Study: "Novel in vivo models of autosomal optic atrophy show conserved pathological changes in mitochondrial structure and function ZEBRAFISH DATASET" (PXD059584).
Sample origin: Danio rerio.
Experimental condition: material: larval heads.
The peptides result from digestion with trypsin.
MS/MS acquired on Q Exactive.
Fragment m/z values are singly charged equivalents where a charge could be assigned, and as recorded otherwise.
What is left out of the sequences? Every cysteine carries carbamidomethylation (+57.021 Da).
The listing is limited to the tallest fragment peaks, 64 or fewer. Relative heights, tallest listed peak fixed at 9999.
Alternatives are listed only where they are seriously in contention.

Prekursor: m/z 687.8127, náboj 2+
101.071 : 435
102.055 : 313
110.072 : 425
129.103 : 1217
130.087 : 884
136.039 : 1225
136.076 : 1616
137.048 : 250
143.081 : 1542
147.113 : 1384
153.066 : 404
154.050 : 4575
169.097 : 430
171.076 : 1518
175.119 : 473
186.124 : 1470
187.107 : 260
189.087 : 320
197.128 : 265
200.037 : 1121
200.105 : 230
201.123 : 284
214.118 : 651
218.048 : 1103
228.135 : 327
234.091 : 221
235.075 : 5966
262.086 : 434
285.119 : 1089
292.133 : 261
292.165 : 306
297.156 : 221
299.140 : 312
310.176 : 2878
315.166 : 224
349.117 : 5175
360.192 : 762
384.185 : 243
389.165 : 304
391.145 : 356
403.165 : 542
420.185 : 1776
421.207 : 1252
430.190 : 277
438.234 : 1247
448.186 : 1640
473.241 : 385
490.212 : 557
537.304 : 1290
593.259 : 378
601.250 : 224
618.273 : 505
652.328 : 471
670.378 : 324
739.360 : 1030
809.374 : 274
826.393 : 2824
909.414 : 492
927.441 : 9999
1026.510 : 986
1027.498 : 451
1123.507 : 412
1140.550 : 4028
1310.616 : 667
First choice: SM[Oxidation]NVTSSDVQYK, probability 0.99
PTMs: oxidation on M2 | Molecular formula: C56H91N15O23S | Monoisotopic mass: 1373.6133 Da | Precursor mass error: -1.8 ppm | Explained intensity: 72% | Protein's organism: Danio rerio | Order taken from the database: S1-M2
Ion assignments: y1 (147.113) | y2 (310.176) | y3 (438.234) | y4 (537.304) | y5 (652.328) | y6 (739.360) | y7 (826.393) | y8 (927.441) | y9 (1026.510) | y10 (1140.550) | b2 (235.075) | b3 (349.117) | b4 (448.186) | y1-H2O (129.103) | y1-NH3 (130.087) | y2-H2O (292.165) | y3-NH3 (421.207) | y7-NH3 (809.374) | b2-CH4SO (171.076) | b3-CH4SO (285.119) | b4-CH4SO (384.185) | internal NV-CO (186.124) | internal TS (189.087) | internal VT (201.123) | internal NV (214.118) | internal VQ (228.135) | internal M[Oxidation]N-CO (234.091) | internal M[Oxidation]N (262.086) | internal NVT-H2O (297.156) | internal NVT (315.166) | internal SSDV (389.165) | internal TSSD (391.145) | internal SDVQ (430.190) | Imm-Q (101.071) | Imm-Y (136.076)